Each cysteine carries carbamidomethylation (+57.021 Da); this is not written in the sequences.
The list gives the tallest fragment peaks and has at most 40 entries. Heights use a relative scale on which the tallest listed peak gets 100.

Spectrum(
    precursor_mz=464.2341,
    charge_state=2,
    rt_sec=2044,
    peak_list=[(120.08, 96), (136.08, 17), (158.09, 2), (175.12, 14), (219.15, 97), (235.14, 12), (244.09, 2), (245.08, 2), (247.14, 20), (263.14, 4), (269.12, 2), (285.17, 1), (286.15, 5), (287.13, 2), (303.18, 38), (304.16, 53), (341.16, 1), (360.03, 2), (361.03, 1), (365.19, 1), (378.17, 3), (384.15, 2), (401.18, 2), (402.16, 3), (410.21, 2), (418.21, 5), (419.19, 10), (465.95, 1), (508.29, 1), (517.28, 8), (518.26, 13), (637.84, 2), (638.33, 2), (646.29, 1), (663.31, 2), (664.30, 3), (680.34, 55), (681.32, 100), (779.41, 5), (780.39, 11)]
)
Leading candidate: FVYVDQ(deam)R
Conf.: 0.99
Lower-ranked matches: n/a
Molecular formula: C43H62N10O13
From protein: Basic helix-loop-helix ARNT-like protein 2 (BMAL2, Q8WYA1)
Protein positions: 381-387
Protein's organism: Homo sapiens
Residues whose order the peaks leave open: none
Peak identities: y5 (681.32), a2 (219.15), imm(F) (120.08), y2 (304.16), b2 (247.14), imm(Y) (136.08), y1 (175.12), y4 (518.26), int VY-CO (235.14), y6 (780.39), y3 (419.19), y2-H2O (286.15), int VY (263.14), y3-NH3 (402.16), int YVD (378.17), y5-NH3 (664.30), y1-NH3 (158.09), y5-H2O (663.31), b3 (410.21), y2-NH3 (287.13), int DQ(deam) (245.08), y3-H2O (401.18), y5++ (341.16)

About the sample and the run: Species of origin: Homo sapiens. Cleavage enzyme: trypsin. Dissociation method: HCD.